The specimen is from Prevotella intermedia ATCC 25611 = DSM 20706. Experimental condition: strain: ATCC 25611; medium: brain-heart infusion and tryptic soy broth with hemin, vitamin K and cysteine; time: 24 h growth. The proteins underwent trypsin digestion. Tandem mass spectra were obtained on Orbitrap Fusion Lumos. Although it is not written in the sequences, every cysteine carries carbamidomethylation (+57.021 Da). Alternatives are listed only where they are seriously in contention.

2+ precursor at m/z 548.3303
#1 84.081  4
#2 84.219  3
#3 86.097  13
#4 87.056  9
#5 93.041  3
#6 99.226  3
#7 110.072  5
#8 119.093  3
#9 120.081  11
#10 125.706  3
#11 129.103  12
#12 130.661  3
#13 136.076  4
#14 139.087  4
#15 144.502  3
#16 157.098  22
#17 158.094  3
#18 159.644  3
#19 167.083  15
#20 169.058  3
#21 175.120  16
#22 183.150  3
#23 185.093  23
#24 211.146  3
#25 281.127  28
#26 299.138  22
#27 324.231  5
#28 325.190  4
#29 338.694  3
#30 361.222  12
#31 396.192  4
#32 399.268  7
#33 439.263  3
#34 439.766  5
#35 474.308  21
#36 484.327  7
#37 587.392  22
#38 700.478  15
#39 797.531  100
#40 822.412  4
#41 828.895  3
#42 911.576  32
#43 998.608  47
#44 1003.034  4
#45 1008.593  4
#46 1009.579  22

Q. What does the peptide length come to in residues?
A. It has 10 residues.

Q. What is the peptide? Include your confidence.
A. PSNPLLLSVR (0.99)

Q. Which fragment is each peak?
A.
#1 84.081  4 unassigned
#2 84.219  3 unassigned
#3 86.097  13 imm L/I
#4 87.056  9 imm N
#5 93.041  3 unassigned
#6 99.226  3 unassigned
#7 110.072  5 unassigned
#8 119.093  3 unassigned
#9 120.081  11 unassigned
#10 125.706  3 unassigned
#11 129.103  12 unassigned
#12 130.661  3 unassigned
#13 136.076  4 unassigned
#14 139.087  4 unassigned
#15 144.502  3 unassigned
#16 157.098  22 a(2)
#17 158.094  3 y(1)-NH3
#18 159.644  3 unassigned
#19 167.083  15 b(2)-H2O
#20 169.058  3 unassigned
#21 175.120  16 y(1)
#22 183.150  3 int. PL-CO
#23 185.093  23 b(2)
#24 211.146  3 int. PL
#25 281.127  28 b(3)-H2O
#26 299.138  22 b(3)
#27 324.231  5 int. PLL
#28 325.190  4 int. NPL
#29 338.694  3 unassigned
#30 361.222  12 y(3)
#31 396.192  4 b(4)
#32 399.268  7 y(7)(2+)
#33 439.263  3 unassigned
#34 439.766  5 unassigned
#35 474.308  21 y(4)
#36 484.327  7 unassigned
#37 587.392  22 y(5)
#38 700.478  15 y(6)
#39 797.531  100 y(7)
#40 822.412  4 unassigned
#41 828.895  3 unassigned
#42 911.576  32 y(8)
#43 998.608  47 y(9)
#44 1003.034  4 unassigned
#45 1008.593  4 unassigned
#46 1009.579  22 unassigned

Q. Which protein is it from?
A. Pyruvate, phosphate dikinase (CLI71_02495, A0A2A6EHQ0), residues 89 to 98 (other genes whose proteins hold it: 11).

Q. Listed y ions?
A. y1, y3, y4, y5, y6, y7, y8 and y9.

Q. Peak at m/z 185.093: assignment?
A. Identity of m/z 185.093: b(2) - the first 2 residues (PS), charge 1+.